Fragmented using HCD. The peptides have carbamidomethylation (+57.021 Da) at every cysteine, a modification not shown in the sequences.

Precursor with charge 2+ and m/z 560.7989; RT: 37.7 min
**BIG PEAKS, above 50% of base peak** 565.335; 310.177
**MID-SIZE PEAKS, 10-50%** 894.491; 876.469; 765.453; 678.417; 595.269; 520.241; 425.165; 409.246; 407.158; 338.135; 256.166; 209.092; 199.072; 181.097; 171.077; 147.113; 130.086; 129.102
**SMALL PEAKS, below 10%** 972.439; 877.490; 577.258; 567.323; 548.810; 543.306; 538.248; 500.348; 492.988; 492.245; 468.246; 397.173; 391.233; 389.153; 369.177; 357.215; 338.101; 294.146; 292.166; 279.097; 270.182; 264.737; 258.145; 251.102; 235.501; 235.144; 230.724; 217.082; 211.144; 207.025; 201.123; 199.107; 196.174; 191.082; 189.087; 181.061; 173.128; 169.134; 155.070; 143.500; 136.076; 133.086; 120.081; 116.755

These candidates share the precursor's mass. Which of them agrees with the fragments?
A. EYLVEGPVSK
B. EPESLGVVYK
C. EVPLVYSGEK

Choice B, EPESLGVVYK. b and y ions matched to peaks: 1 for A, 7 for B and 1 for C.

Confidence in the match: 99%
Interpreted peaks: y_5 at 565.335, y_2 at 310.177, b_2-18 at 209.092, y_7 at 765.453, y_3 at 409.246, ES-18 internal at 199.072, y_1 at 147.113, b_3-18 at 338.135, y_6 at 678.417, GVV internal at 256.166, y_8 at 894.491, b_4-18 at 425.165, y_1-18 at 129.102, b_6-18 at 595.269, y_1-17 at 130.086, y_2-18 at 292.166, ES internal at 217.082, Imm-Y at 136.076, ES-28 internal at 189.087, SLG internal at 258.145, b_5-18 at 538.248, SL-28 internal at 173.128, LGV internal at 270.182, y_3-18 at 391.233, SLGV internal at 357.215, SL internal at 201.123, a_2 at 199.107